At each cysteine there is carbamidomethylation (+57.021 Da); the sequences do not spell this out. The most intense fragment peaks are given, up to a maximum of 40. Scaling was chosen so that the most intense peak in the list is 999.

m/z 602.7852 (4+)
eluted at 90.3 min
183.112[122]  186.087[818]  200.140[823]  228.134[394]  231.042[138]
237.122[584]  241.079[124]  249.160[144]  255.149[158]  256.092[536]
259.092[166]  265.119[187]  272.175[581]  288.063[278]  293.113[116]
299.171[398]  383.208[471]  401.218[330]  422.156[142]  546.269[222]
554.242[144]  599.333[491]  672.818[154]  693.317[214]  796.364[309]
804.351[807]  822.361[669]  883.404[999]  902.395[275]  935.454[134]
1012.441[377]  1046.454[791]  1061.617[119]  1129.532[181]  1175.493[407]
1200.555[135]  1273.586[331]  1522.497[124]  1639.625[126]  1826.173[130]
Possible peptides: no confident match
Measured neutral mass: 2407.112 Da

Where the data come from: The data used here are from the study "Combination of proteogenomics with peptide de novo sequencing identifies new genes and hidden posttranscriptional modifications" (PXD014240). Sample: Sordaria macrospora. Experimental condition: strain: R19027 (wild type); genotype: wild type; genome: PRJNA391581; material: mycelium; time: 7 days; medium: BMM liquid medium; method: trypsin digestion, pH 8. Digested with trypsin.